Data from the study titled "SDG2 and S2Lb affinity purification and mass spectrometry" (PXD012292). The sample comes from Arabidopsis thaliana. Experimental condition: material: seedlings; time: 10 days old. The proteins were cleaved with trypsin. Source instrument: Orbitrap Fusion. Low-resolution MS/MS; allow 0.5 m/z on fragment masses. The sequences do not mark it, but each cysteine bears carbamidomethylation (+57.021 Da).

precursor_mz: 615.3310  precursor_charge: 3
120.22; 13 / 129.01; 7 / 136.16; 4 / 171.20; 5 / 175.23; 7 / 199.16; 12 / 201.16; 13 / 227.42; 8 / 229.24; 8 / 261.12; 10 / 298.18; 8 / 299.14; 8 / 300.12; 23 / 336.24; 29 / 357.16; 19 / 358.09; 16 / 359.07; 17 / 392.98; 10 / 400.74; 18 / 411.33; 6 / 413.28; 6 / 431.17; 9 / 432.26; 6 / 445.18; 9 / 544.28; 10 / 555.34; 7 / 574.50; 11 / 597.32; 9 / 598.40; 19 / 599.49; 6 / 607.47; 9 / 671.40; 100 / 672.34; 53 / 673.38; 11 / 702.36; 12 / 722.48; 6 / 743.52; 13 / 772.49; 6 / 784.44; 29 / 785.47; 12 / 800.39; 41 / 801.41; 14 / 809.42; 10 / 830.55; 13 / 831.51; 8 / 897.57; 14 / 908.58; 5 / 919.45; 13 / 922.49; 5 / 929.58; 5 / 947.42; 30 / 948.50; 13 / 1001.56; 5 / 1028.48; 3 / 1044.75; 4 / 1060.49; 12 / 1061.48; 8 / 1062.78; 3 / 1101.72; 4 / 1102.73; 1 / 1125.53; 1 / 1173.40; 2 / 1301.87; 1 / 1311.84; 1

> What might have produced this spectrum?
1. (ac)-WAMLGAAGFIIPEALNK	90%

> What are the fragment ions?
  120.22 imm. F
  201.16 a1
  229.24 b1
  261.12 y2
  300.12 b2
  336.24 y6++
  357.16 y3-NH3
  392.98 y7++
  400.74 b8++
  413.28 b3-H2O
  431.17 b3
  445.18 y4
  544.28 b4
  574.50 y5
  671.40 y6
  784.44 y7
  785.47 y7 isotope
  800.39 b8
  801.41 b8 isotope
  897.57 y8
  947.42 b9
  948.50 b9 isotope
  1044.75 y9
  1060.49 b10
  1061.48 b10 isotope
  1101.72 y10
  1102.73 y10 isotope

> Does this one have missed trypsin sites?
Missed sites: 0.

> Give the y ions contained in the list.
y2, y4, y5, y6, y7, y8, y9 and y10.

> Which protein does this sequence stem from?
Chlorophyll a-b binding protein CP26, chloroplastic (LHCB5, Q9XF89), residues 120 to 136 (shared; other genes: 2).